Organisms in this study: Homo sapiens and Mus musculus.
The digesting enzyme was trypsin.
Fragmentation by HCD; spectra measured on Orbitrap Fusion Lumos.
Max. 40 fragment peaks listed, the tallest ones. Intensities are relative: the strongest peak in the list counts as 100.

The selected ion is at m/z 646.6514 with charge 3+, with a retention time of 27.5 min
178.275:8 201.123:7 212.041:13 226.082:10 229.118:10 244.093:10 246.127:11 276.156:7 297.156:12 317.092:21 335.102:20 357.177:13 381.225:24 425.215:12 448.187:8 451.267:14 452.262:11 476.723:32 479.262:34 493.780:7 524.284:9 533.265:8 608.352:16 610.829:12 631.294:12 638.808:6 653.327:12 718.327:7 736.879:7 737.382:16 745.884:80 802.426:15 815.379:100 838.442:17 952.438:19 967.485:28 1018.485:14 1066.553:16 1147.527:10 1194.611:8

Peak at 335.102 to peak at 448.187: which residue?
Between the peaks lies a gap of 113.085, matching leucine or isoleucine (L/I), for which the residue mass is 113.084.

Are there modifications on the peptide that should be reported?
Yes. Present: carbamidomethylation on C3.

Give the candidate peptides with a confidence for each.
- SSC[+57.0215]LPAQQVETEGVAPHK: high, 99%

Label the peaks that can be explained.
mz,ion
201.123,internal-VE-CO
229.118,internal-VE
297.156,internal-PAQ
317.092,b3-H2O
335.102,b3
357.177,internal-QVE
381.225,y3
425.215,internal-PAQQ
448.187,b4
452.262,y4
524.284,internal-PAQQV
608.352,y6
653.327,y12-NH3²⁺
736.879,y14-H2O²⁺
745.884,y14²⁺
802.426,y15²⁺
838.442,y8
967.485,y9
1066.553,y10
1194.611,y11

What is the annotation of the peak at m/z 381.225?
The peak at m/z 381.225 is assigned to y3, which represents the last 3 residues (PHK), charge 1+.

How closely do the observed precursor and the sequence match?
m/z calculated: 646.6510. Resulting error: +0.6 ppm.

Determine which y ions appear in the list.
y3, y4, y6, y8, y9, y10, y11, y14 and y15.

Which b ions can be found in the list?
b3 and b4.